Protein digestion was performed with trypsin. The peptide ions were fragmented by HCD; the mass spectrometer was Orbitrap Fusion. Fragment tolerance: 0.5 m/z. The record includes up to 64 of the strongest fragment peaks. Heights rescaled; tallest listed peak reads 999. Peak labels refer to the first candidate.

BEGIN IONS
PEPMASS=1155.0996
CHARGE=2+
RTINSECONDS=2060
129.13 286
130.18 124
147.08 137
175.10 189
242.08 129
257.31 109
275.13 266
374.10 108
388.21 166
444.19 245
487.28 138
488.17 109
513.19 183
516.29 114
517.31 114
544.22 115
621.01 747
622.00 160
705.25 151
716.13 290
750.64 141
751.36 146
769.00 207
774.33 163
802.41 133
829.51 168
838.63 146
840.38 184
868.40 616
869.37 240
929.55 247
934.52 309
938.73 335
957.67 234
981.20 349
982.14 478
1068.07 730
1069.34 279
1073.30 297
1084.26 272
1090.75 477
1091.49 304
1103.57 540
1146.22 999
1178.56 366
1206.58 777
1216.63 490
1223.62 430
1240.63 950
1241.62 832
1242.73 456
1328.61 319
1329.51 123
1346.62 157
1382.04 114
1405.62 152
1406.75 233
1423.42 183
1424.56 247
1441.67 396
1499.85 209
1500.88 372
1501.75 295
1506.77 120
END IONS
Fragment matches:
  147.08 y1+ +K
  275.13 y2+ +K
  388.21 y3+ +L
  516.29 y4+ +Q
  774.33 y6+ +EE
  1103.57 y9+ +PMT
  1216.63 y10+ +L
  1441.67 y13+ +PAG
  1090.75 y20++
  487.28 b4+
  544.22 b5+ +G
  868.40 b8+ +PQV
  1206.58 b12+
  129.13 y1-H2O+
  751.36 b7-H2O+
  840.38 a8+
  1146.22 precursor-H2O++
  869.37 b8+ iso1
Candidates, best first:
- ENSRGPQVPAGLPMTEEQLKK (0.99)
PTMs: none
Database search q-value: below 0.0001